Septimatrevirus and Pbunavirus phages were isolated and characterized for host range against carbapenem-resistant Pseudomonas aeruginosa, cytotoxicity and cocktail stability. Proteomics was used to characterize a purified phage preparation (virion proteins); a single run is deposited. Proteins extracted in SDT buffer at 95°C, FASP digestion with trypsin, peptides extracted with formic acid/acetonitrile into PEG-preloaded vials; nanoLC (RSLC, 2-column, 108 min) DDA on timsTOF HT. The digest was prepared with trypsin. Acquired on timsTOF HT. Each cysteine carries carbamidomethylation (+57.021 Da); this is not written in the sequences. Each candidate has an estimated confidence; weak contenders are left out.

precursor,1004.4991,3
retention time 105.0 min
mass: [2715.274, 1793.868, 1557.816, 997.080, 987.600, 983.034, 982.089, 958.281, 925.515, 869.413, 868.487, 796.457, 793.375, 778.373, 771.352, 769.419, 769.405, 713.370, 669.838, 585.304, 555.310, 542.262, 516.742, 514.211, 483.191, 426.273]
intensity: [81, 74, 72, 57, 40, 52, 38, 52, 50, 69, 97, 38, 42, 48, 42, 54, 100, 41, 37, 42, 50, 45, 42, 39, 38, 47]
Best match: GLALAEDVVGSAGDLFDYAVNGVQNAADLF (0.60)
Measured neutral mass: 3010.475 Da
Annotation:
b5: 426.273
b6: 555.310
b8: 769.405
y7: 778.373
b9: 868.487
b10: 925.515
b18: 1793.868
b28-H2O: 2715.274